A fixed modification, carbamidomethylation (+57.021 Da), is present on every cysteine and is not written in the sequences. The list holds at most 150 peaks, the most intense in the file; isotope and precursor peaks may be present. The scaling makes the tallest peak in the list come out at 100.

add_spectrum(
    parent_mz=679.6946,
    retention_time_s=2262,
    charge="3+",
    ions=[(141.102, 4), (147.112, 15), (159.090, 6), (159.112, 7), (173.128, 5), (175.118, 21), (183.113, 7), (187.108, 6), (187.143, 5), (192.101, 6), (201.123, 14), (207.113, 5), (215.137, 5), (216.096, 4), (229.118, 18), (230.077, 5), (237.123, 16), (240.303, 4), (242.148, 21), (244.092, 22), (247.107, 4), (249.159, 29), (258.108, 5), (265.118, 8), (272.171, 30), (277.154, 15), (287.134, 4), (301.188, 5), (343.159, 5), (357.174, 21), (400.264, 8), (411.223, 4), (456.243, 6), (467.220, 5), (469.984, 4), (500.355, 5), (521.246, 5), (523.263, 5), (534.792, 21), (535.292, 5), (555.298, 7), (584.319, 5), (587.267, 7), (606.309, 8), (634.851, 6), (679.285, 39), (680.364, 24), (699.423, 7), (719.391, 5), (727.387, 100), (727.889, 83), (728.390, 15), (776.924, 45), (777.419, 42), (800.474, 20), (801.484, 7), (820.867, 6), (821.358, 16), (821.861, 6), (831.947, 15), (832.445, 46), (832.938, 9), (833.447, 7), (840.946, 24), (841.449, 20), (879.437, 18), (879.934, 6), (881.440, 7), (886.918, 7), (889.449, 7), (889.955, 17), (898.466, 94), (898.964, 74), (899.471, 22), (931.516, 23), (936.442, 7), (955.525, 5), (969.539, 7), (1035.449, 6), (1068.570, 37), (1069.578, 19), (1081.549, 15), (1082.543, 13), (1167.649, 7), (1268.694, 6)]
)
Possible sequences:
#1 GAIDQVGQTVHMTWLKPR [0.99]
Formula: C90H145N27O25S | Precursor mass error: -0.3 ppm | Explained intensity: 71% | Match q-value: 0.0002 | Observed mass: 2036.062 Da | Order not shown by the fragments: G1-I3, G7-Q8, W14-L15
Labelled peaks: 727.387 y12^2, 898.466 y15^2, 727.889 y12^2 M+1, 898.964 y15^2 M+1, 832.445 y14-NH3^2, 776.924 y13^2, 777.419 y13^2 M+1, 1068.570 y8, 272.171 y2, 840.946 y14^2, 931.516 y7, 244.092 internal DQ, 899.471 y15^2 M+2, 534.792 y8^2, 357.174 b4, 242.148 b3, 175.118 y1, 800.474 y6, 841.449 y14^2 M+1, 1069.578 y8 M+1, 229.118 internal ID, 889.955 y15-NH3^2, 728.390 y12^2 M+2, 831.947 y14-H2O^2, 201.123 internal TV, 400.264 y3, 1167.649 y9, 889.449 y15-H2O^2, 183.113 internal TV-H2O, 699.423 y5, 801.484 y6 M+1, 634.851 y10^2, 456.243 internal IDQV, 159.090 immonium W, 1268.694 y10, 173.128 internal TV-CO, 535.292 y8^2 M+1, 584.319 y9^2, 467.220 b5-H2O, 343.159 internal DQV, 216.096 internal DQ-CO, 287.134 internal GQT

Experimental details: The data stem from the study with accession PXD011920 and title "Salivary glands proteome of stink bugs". Protease: trypsin. Instrument: Q Exactive Plus.